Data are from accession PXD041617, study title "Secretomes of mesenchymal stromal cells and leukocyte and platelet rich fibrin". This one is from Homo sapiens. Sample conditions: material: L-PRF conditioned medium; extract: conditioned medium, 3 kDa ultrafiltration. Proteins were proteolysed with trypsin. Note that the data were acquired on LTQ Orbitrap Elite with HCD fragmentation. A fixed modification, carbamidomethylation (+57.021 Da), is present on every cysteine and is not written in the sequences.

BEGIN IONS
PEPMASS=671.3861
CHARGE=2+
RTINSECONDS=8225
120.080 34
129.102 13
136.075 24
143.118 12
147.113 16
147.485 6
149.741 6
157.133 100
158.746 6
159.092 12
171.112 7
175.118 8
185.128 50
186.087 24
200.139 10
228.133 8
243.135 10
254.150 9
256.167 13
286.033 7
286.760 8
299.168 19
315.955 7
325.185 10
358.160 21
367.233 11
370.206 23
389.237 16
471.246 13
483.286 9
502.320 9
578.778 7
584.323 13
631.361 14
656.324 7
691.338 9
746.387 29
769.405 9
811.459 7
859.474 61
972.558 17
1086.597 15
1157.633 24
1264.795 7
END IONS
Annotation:
y1-H2O: 129.102
y1: 147.113
a2: 157.133
b2: 185.128
internal AN: 186.087
internal NI-CO: 200.139
internal NI: 228.133
b3: 256.167
internal IAN: 299.168
internal IDE: 358.160
b4: 370.206
y3: 389.237
internal IIDE: 471.246
b5: 483.286
y4: 502.320
y5: 631.361
y6: 746.387
y7: 859.474
y8: 972.558
y9: 1086.597
y10: 1157.633
Match: AIANIIDEIIEK
Confidence in the match: confident, 99%
Modified residues: none | Calculated mass: 1340.7551 Da | Mass error: +1.9 ppm | From protein: Apolipoprotein B-100 (APOB, P04114) | Residues: 2197-2208 | Protein's organism: Homo sapiens | Neutral mass: 1340.758 Da | Order not fixed by the main ion series: A1-I2, I10-E11